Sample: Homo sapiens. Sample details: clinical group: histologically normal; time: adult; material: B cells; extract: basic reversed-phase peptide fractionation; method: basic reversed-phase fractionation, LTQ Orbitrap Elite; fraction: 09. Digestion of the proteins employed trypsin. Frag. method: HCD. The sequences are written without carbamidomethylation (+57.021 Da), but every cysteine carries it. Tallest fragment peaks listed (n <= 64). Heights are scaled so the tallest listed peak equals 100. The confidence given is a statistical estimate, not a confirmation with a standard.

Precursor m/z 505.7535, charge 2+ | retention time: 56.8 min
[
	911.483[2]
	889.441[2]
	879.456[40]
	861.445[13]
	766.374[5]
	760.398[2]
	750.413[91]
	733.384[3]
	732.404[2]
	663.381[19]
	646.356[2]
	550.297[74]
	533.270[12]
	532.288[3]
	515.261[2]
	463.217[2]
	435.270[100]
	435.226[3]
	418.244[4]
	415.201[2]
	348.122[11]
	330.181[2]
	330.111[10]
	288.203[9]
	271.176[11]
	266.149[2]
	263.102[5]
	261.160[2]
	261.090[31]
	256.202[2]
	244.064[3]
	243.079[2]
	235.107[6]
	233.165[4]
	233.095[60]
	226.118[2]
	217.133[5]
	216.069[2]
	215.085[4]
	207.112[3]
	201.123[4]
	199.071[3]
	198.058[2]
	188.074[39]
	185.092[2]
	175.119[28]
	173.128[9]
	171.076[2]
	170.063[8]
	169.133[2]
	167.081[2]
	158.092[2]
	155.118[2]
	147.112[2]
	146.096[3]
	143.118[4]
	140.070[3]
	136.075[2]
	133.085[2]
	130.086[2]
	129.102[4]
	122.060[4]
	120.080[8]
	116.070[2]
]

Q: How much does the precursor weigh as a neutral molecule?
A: 1009.492 Da. Working: subtract the proton mass 1.00728 from the m/z, then multiply by 2.

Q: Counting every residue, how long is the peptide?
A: Peptide length = 8 residues.

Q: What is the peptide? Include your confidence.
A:
1. MESLN(deam)FIR: 99%

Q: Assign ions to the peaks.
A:
ion	m/z
imm. F	120.080
y1-NH3	158.092
int SL-CO	173.128
y1	175.119
int SL	201.123
a2	233.095
int FI-CO	233.165
int N(deam)F-CO	235.107
b2-H2O	243.079
b2	261.090
int FI	261.160
int N(deam)F	263.102
y2-NH3	271.176
y2	288.203
b3-H2O	330.111
b3	348.122
y3-NH3	418.244
y3	435.270
int SLN(deam)F	463.217
y4-H2O	532.288
y4-NH3	533.270
y4	550.297
y5-NH3	646.356
y5	663.381
y6-H2O	732.404
y6-NH3	733.384
y6	750.413
y7-H2O	861.445
y7	879.456

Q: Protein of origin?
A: B-lymphocyte antigen CD20 (MS4A1, P11836), residues 149 to 156.

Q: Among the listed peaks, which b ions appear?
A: b2 and b3.

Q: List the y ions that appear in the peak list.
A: y1, y2, y3, y4, y5, y6 and y7.